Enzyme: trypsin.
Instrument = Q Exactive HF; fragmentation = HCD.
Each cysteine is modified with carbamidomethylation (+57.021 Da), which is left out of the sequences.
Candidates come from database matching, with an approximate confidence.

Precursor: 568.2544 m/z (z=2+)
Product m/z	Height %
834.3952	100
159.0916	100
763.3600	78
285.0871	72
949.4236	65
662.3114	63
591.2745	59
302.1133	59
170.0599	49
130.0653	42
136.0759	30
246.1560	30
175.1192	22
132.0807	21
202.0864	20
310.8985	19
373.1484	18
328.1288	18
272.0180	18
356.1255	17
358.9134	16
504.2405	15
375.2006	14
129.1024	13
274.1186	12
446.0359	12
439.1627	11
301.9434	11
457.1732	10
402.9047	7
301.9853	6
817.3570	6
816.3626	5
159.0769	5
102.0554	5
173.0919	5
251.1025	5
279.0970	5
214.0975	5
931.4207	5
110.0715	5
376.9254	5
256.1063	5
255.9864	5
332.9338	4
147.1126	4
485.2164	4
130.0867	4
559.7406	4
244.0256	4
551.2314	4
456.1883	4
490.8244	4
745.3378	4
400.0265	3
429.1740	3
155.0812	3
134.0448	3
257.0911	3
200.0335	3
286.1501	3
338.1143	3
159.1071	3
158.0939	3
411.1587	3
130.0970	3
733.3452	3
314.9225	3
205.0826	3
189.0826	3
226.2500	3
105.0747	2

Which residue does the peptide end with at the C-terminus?
R, arginine.

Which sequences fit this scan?
* WDATASEEAR	99%

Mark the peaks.
  102.0554 Imm-E
  155.0812 internal-AT-H2O
  158.0939 y1-NH3
  159.0769 internal-AS
  159.0916 Imm-W
  173.0919 internal-AT
  175.1192 y1
  246.1560 y2
  274.1186 a2
  302.1133 b2
  373.1484 b3
  375.2006 y3
  456.1883 b4-H2O
  504.2405 y4
  559.7406 prec-NH3(2+)
  591.2745 y5
  662.3114 y6
  763.3600 y7
  834.3952 y8
  931.4207 y9-H2O
  949.4236 y9

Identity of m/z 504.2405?
Peak m/z 504.2405 -> y4: the last 4 residues (EEAR), charge 1+.